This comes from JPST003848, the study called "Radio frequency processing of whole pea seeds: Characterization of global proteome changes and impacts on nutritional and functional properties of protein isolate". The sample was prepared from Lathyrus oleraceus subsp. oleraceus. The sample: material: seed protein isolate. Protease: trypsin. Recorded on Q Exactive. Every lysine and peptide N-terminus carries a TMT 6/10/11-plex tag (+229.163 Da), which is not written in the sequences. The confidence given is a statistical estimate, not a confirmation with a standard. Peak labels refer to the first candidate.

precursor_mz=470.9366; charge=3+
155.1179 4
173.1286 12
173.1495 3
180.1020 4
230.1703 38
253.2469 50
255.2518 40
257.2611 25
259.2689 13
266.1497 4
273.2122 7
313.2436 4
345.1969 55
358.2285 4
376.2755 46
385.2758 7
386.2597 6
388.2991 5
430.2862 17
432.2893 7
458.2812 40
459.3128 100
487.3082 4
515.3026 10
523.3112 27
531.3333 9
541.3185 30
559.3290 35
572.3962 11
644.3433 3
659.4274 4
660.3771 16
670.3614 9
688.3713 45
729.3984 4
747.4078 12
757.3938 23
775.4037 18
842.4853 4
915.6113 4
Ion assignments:
- y(1) +K, 376.28
- y(2) +M(+15.99), 523.31
- b(1) +D, 345.20
- b(2) +L, 458.28
- b(3) +T, 559.33
- b(4) +E, 688.37
- b(5) +S, 775.40
- y(2)-64, 459.31
- y(3)-64, 572.40
- y(4)-64, 659.43
- b(3)-18, 541.32
- b(4)-18, 670.36
- b(5)-18, 757.39
- a(2), 430.29
- a(3), 531.33
- a(4), 660.38
- a(5), 747.41
- whole tag, 230.17
Plausible peptides:
  DLTESLM(+15.99)K | 99%
Chemical formula: C55[13C]8H109N11[15N]2O20S
Precursor mass error: +2.7 ppm
Neutral mass: 1409.788 Da